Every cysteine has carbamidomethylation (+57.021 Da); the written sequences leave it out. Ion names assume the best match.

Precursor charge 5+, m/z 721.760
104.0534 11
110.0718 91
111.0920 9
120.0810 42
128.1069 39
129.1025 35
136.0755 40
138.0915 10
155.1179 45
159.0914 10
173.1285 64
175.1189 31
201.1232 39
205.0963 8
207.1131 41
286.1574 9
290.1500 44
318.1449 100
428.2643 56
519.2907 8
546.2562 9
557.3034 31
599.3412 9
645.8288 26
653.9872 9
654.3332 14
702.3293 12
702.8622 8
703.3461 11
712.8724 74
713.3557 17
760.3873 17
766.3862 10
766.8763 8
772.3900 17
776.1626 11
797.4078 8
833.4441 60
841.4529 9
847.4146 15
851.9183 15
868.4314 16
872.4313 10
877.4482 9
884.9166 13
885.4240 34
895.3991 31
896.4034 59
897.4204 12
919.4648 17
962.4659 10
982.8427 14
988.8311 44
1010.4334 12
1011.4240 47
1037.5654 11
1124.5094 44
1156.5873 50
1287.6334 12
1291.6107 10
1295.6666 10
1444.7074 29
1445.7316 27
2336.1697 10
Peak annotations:
175.1189 y1 +R
428.2643 y4 +GPV
557.3034 y5 +E
833.4441 y7 +LY
645.8288 y11^2+
1444.7074 y13 +PG
766.3862 y14^2+ +S
988.8311 y28^3+
201.1232 b2 +VT
772.3900 b23^3+
962.4659 b28^3+
703.3461 y6-NH3
897.4204 y17-NH3^2+
173.1285 a2
104.0534 imm M
110.0718 imm H
120.0810 imm F
136.0755 imm Y
Shortlist:
  VTMATHPDGFR[Deamidated]LEGPLAAAHSPGPCTVLYEGPVR (very weak)
  VTMATHPDGFRLEGPLAAAHSPGPCTVLYEGPVR with an M+1 precursor (very weak)
The 1 Da shift has two readings: isotope or deamidation.

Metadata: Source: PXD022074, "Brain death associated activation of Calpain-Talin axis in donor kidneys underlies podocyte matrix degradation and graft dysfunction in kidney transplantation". The sample was prepared from Homo sapiens. Sample conditions: run type: fraction series; material: kidney cortex biopsy, pooled; fraction: gel slice 17. The protein sample was treated with trypsin for digestion. The mass spectrometer was Q Exactive HF.